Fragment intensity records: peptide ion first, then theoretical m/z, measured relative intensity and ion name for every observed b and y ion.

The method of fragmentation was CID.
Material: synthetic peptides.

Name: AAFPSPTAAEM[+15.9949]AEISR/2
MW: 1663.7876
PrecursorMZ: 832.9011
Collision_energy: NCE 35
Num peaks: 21
262.151 10 y2
290.150 10 b3
375.235 10 y3
474.235 20 b5
504.278 10 y4
575.315 10 y5
596.287 90 y11 2+
672.335 10 b7
688.330 999 y13 2+
722.350 20 y6
743.372 20 b8
761.864 370 y14 2+
797.383 20 y15 2+
814.409 40 b9
851.393 20 y7
922.430 40 y8
993.467 20 y9
1191.567 100 y11
1278.599 20 y12
1375.652 70 y13
1403.651 10 b14

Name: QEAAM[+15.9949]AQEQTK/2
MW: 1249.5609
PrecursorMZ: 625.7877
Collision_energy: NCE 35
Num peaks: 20
248.160 200 y2
258.108 120 b2
329.146 80 b3
376.219 80 y3
400.183 80 b4
426.200 40 y7 2+
461.719 160 y8 2+
497.237 480 y9 2+
505.262 639 y4
547.218 200 b5
561.758 200 y10 2+
618.255 160 b6
633.320 320 y5
704.357 999 y6
746.314 80 b7
851.393 559 y7
875.356 120 b8
922.430 240 y8
993.467 400 y9
1003.415 120 b9

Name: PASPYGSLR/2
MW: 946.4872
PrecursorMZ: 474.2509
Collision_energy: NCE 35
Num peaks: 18
169.097 293 b2
175.119 40 y1
256.129 466 b3
288.203 27 y2
298.164 40 y5 2+
346.690 253 y6 2+
353.182 27 b4
375.235 53 y3
390.206 426 y7 2+
425.725 27 y8 2+
432.257 200 y4
516.245 27 b5
573.267 40 b6
595.320 93 y5
692.373 999 y6
773.383 27 b8
779.405 932 y7
850.442 160 y8

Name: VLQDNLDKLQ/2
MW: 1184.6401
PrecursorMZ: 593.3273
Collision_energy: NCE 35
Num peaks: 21
213.160 130 b2
260.160 170 y2
341.218 110 b3
365.708 20 y6 2+
388.255 170 y3
423.222 20 y7 2+
456.245 110 b4
463.751 40 b8 2+
487.251 799 y8 2+
503.282 559 y4
520.293 80 b9 2+
543.793 140 y9 2+
570.288 250 b5
616.366 140 y5
683.372 130 b6
730.409 160 y6
798.399 150 b7
845.436 430 y7
926.494 280 b8
973.495 210 y8
1039.578 999 b9

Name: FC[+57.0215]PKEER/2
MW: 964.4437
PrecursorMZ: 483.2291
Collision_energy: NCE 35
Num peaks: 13
175.119 40 y1
281.153 10 y4 2+
304.162 150 y2
308.106 220 b2
329.680 100 y5 2+
396.173 10 b6 2+
405.159 20 b3
409.695 90 y6 2+
433.204 30 y3
561.299 20 y4
658.352 999 y5
662.297 130 b5
791.339 40 b6

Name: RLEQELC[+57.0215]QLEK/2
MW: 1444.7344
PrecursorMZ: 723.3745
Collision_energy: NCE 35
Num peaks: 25
270.192 60 b2
276.155 160 y2
328.672 20 b5 2+
385.214 110 b6 2+
389.239 200 y3
399.235 250 b3
465.229 120 b7 2+
517.298 90 y4
527.294 180 b4
529.258 190 b8 2+
585.800 190 b9 2+
645.324 30 y10 2+
650.322 60 b10 2+
656.336 749 b5
677.329 440 y5
769.420 949 b6
790.413 280 y6
919.455 80 y7
929.451 500 b7
1047.514 170 y8
1057.510 899 b8
1170.594 899 b9
1176.557 60 y9
1289.641 60 y10
1299.636 999 b10

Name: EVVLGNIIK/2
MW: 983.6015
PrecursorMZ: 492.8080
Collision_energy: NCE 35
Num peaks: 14
147.113 60 y1
229.118 80 b2
260.197 70 y2
328.187 60 b3
329.218 30 y6 2+
373.281 50 y3
378.753 270 y7 2+
441.271 60 b4
487.324 20 y4
544.345 999 y5
657.429 440 y6
725.419 20 b7
756.498 210 y7
838.503 30 b8

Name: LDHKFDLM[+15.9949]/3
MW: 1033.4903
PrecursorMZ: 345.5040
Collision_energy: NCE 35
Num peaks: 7
166.053 312 y1
229.118 62 b2
279.137 187 y2
378.687 624 b6 2+
403.697 125 y6 2+
435.229 999 b7 2+
461.210 312 y7 2+

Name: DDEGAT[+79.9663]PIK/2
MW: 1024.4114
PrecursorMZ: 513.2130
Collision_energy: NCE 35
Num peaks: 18
147.113 50 y1
231.061 420 b2
260.197 20 y2
305.154 10 y5 2+
333.665 30 y6 2+
357.250 240 y3
360.104 340 b3
398.186 110 y7 2+
417.125 90 b4
455.700 440 y8 2+
488.162 400 b5
538.264 519 y4
609.301 180 y5
666.322 999 y6
669.176 60 b6
766.229 20 b7
795.365 380 y7
879.313 140 b8

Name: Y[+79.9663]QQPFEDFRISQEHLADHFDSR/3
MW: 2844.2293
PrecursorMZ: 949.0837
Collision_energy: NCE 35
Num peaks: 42
331.156 10 y5 2+
372.096 100 b2
377.178 20 y3
388.670 20 y6 2+
480.730 10 y8 2+
500.154 120 b3
524.246 40 y4
549.260 50 y9 2+
597.207 30 b4
661.305 500 y5
677.810 20 y11 2+
721.326 70 y12 2+
744.275 40 b5
746.319 10 b11 2+
776.332 130 y6
777.868 60 y13 2+
810.348 40 b12 2+
847.369 250 y7
855.919 190 y14 2+
873.318 70 b6
929.453 220 y15 2+
960.453 90 y8
986.967 120 y16 2+
988.345 60 b7
999.941 150 b15 2+
1035.459 90 b16 2+
1051.488 70 y17 2+
1092.973 350 b17 2+
1097.512 50 y9
1125.022 50 y18 2+
1135.413 30 b8
1161.502 30 b18 2+
1173.549 999 y19 2+
1226.555 40 y10
1235.037 60 b19 2+
1237.578 30 y20 2+
1291.514 40 b9
1292.550 939 b20 2+
1404.598 30 b10
1441.646 20 y12
1619.689 10 b12
1748.732 30 b13